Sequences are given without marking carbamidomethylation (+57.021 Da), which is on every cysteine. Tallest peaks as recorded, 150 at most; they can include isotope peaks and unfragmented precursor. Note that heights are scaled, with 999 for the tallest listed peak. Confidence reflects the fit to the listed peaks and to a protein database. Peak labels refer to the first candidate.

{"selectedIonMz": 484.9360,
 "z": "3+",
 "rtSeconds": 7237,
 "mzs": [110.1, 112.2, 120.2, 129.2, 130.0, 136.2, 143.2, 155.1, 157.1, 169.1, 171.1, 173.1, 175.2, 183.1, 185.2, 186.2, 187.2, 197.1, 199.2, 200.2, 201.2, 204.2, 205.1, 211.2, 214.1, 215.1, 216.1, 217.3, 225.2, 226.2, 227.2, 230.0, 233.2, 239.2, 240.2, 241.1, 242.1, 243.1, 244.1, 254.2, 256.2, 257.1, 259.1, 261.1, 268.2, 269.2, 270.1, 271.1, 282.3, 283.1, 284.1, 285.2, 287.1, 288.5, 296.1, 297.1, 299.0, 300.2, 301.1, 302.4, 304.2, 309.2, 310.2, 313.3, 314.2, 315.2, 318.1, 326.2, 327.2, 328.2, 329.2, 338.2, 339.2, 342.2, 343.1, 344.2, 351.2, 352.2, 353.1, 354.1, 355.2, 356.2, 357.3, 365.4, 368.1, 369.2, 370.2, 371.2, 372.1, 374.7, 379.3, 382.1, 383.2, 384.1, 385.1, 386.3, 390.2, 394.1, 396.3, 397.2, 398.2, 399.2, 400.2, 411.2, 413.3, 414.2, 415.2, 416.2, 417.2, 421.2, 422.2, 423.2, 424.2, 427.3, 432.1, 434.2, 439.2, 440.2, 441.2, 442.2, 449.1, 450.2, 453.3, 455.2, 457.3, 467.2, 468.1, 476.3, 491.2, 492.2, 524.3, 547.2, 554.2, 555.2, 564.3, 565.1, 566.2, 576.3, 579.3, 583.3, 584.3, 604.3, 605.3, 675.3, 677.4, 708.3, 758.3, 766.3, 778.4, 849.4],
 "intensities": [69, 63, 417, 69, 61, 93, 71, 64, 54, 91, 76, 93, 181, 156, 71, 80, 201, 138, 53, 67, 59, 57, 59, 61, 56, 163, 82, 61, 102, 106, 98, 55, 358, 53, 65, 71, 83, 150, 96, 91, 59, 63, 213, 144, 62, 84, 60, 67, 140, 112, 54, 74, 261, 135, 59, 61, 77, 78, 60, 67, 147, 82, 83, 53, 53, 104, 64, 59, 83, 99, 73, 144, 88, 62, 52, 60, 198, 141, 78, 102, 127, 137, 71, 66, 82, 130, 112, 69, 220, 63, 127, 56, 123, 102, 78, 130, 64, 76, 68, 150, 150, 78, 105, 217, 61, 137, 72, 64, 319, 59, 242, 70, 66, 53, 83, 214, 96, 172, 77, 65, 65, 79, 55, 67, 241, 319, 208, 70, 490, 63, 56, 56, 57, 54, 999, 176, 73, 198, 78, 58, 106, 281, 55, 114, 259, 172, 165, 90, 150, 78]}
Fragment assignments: 175.2 y1, 304.2 y2, 417.2 y3, 564.3 y4, 677.4 y5, 778.4 y6, 849.4 y7, 287.1 b2, 434.2 b3, 491.2 b4, 604.3 b5, 675.3 b6, 338.2 b6^2, 400.2 y3-NH3, 269.2 b2-H2O, 259.1 a2, 120.2 immonium F, 492.2 b4 iso1, 565.1 y4 iso1, 605.3 b5 iso1
Proposed sequence: [Delta:H(2)C(2)]-IFM[Oxidation]GLATIFLER, 85%
Mods: an acetaldehyde adduct on the N-terminus and oxidation on M3
Monoisotopic mass: 1451.7847 Da
Precursor error: +1.0 ppm
Intensity explained: 28%
Backbone bonds with an ion: 10 of 11
Residues whose order the peaks leave open: I1-F2

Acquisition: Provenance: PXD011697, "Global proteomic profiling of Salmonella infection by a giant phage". Derived from Salmonella phage SPN3US. Sample conditions: material: cells; medium: M9CA medium with glucose. The protease used was trypsin. Acquisition was done on Orbitrap Fusion Lumos. Fragment m/z values are accurate only to about 0.5.